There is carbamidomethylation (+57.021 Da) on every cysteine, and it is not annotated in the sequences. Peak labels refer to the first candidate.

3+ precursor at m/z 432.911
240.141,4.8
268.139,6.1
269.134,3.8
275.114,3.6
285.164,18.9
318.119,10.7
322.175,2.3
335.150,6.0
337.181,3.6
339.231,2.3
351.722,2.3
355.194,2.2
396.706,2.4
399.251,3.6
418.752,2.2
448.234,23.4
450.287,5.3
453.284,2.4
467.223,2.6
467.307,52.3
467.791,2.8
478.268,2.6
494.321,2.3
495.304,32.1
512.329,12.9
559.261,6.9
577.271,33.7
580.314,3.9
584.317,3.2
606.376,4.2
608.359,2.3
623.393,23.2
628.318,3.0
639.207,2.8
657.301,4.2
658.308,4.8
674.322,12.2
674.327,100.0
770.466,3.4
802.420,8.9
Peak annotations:
ion	m/z
y2	335.15
y3	448.23
y4	577.27
y5	674.33
y6	802.42
b2	285.16
b4	495.30
b5	623.39
y2-NH3	318.12
y4-H2O	559.26
y5-NH3	657.30
b2-NH3	268.14
b4-NH3	478.27
b5-NH3	606.38
b6-H2O(2+)	351.72
a4	467.31
int KPE	355.19
Candidate: RQPLKPEICR
Assignment confidence: firm, 99%
Modified residues: only the fixed ones | Theoretical neutral mass: 1295.7132 Da | Explained intensity: 79% | Bond coverage: 6 of 9 | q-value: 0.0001 | Organism: Caulobacter vibrioides | Residues whose order the peaks leave open: R1-Q2, P3-L4, C9-R10

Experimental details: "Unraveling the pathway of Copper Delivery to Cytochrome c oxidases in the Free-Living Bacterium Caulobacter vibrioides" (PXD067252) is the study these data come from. Derived from Caulobacter vibrioides NA1000. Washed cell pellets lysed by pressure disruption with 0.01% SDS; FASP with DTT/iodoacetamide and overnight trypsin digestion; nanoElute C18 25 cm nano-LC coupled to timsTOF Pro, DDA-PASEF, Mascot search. Protease for the digest: trypsin. The mass spectrometer used for acquisition was timsTOF Pro.